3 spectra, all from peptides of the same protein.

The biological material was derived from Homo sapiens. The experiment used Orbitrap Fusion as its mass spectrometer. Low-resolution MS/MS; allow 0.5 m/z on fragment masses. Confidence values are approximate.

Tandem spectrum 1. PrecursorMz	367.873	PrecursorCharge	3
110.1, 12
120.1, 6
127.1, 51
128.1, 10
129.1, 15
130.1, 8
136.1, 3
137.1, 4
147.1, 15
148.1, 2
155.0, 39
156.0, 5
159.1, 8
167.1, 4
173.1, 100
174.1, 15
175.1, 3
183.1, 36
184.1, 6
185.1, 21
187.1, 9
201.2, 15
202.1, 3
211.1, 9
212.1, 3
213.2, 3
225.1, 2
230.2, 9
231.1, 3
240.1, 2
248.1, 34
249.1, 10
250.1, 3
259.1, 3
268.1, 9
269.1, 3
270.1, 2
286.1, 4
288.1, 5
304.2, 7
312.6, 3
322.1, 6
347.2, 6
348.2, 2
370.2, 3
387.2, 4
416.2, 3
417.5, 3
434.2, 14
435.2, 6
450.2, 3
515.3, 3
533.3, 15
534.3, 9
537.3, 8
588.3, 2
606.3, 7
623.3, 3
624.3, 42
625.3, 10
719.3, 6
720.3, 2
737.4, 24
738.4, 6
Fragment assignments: {"y(1) +R[Label:13C(6)15N(4)]": 185.1, "y(2) +H": 322.1, "y(3) +Q": 450.2, "y(4) +S": 537.3, "y(5) +S": 624.3, "y(5)(2+)": 312.6, "y(6) +L": 737.4, "b(2) +GP": 155.0, "b(3) +L": 268.1, "b(4)(2+) +P": 183.1, "y(1)-18": 167.1, "b(4)-18": 347.2, "a(2)": 127.1, "imm(H)": 110.1, "y(5)+i": 625.3, "y(6)+i": 738.4}
Top candidate: GPLPLSSQHR[Label:13C(6)15N(4)]
Posterior probability: 99%
Close rivals: none found

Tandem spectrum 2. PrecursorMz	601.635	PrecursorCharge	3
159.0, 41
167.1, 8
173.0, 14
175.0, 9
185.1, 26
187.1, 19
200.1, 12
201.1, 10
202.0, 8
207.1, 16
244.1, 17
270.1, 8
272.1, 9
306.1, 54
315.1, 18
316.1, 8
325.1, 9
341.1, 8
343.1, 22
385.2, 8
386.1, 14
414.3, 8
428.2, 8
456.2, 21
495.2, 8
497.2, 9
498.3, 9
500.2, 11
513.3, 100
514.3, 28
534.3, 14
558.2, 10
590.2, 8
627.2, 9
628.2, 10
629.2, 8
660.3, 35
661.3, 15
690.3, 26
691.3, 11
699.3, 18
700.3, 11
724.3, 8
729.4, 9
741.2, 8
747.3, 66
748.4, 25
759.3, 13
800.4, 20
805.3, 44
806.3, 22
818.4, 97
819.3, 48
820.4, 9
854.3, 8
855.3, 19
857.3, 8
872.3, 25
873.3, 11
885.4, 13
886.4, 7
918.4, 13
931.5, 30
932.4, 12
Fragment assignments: {"y(1) +R[Label:13C(6)15N(4)]": 185.1, "y(3) +SA": 343.1, "y(4) +L": 456.2, "y(5) +G": 513.3, "y(6) +F": 660.3, "y(7) +S": 747.3, "y(8) +A": 818.4, "y(9) +L": 931.5, "b(2) +GD": 173.0, "b(3) +A": 244.1, "b(6) +DQA": 558.2, "b(8) +SN": 759.3, "b(9) +I": 872.3, "y(1)-18": 167.1, "y(3)-18": 325.1, "y(5)-18": 495.2, "y(7)-18": 729.4, "y(8)-18": 800.4, "b(4)-18": 341.1, "b(7)-18": 627.2, "b(8)-18": 741.2, "b(9)-18": 854.3, "y(5)+i": 514.3, "y(6)+i": 661.3, "y(7)+i": 748.4, "y(8)+i": 819.3, "b(9)+i": 873.3, "y(9)+i": 932.4}
Top candidate: GDADQASNILASFGLSAR[Label:13C(6)15N(4)]
Posterior probability: 99%
Close rivals: none found

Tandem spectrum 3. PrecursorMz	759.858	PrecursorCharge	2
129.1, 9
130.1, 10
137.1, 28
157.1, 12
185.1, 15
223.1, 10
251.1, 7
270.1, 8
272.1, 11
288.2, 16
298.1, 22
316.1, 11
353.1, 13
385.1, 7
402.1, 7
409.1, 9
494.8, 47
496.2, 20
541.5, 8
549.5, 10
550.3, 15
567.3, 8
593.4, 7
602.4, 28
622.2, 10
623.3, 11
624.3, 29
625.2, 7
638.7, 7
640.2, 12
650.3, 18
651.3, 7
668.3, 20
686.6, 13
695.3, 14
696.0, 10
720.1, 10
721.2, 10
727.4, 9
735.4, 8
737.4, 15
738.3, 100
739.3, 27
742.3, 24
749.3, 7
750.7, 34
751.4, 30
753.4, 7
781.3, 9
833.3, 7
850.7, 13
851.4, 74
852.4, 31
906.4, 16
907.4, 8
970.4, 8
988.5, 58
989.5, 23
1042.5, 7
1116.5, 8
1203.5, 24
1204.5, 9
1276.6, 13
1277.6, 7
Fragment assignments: {"y(1) +R[Label:13C(6)15N(4)]": 185.1, "y(2) +S": 272.1, "y(3) +H": 409.1, "y(4) +S": 496.2, "y(5) +A": 567.3, "y(6) +G": 624.3, "y(7) +N": 738.3, "y(8) +I": 851.4, "y(9) +H": 988.5, "y(9)(2+)": 494.8, "y(10) +Q": 1116.5, "y(11) +S": 1203.5, "y(11)(2+)": 602.4, "y(12)(2+) +W": 695.3, "b(2) +EW": 316.1, "b(5) +SQH": 668.3, "b(6) +I": 781.3, "y(8)-18": 833.3, "y(9)-18": 970.4, "y(11)-18(2+)": 593.4, "b(2)-18": 298.1, "b(3)-18": 385.1, "b(5)-18": 650.3, "a(2)": 288.2, "a(5)": 640.2, "a(6)": 753.4, "p-18(2+)": 750.7, "y(6)+i": 625.2, "y(7)+i": 739.3, "y(8)+i": 852.4, "y(9)+i": 989.5, "y(11)+i": 1204.5}
Top candidate: EWSQHINGASHSR[Label:13C(6)15N(4)]
Posterior probability: 99%
Close rivals: none found

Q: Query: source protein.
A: Matrin-3 (MATR3, P43243).

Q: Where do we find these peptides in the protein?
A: GPLPLSSQHR (93-102), GDADQASNILASFGLSAR (103-120), EWSQHINGASHSR (305-317).

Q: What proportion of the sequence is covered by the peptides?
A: 41 of 847 residues covered (5%).